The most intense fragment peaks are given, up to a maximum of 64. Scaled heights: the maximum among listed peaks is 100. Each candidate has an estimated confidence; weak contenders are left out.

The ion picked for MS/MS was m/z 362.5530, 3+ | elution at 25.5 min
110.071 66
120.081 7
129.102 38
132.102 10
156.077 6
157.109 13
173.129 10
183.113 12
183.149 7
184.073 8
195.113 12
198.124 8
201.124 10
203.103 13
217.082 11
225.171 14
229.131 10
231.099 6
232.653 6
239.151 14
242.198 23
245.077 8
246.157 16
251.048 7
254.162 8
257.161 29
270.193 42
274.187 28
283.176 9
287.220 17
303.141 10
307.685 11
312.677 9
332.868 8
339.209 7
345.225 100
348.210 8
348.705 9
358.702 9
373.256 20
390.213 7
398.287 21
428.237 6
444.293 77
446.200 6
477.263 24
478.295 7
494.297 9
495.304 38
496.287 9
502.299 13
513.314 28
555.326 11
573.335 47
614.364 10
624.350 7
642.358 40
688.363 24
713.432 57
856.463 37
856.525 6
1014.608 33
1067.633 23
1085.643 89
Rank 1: RLKDEVVRA 99%
Modifications: none; Cleavages seen: 6 of 8; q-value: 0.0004; Source protein: Structural maintenance of chromosomes protein 1A (SMC1A, Q14683); Residues: 211-219; Taxon: Homo sapiens; Measured neutral mass: 1084.637 Da
Marked peaks:
- y2+, 246.157
- y3+, 345.225
- y4+, 444.293
- y5+, 573.335
- y6+, 688.363
- b2+, 270.193
- b3+, 398.287
- b4+, 513.314
- b4++, 257.161
- b5+, 642.358
- y2-NH3+, 229.131
- y5-H2O+, 555.326
- b4-H2O+, 495.304
- b4-NH3+, 496.287
- b5-H2O+, 624.350
- b5-H2O++, 312.677
- a2+, 242.198
- a5+, 614.364
- precursor+, 1085.643
- internal-DE-CO, 217.082
- internal-DE, 245.077

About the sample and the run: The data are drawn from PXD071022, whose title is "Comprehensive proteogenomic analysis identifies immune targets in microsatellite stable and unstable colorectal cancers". Organism of origin: Homo sapiens. Experimental condition: material: primary tumor tissue (colon); clinical group: colorectal adenocarcinoma; extract: HLA class I peptides (W6/32 immunoprecipitation). The workflow contained no protease digestion step. Instrument used: Orbitrap Ascend.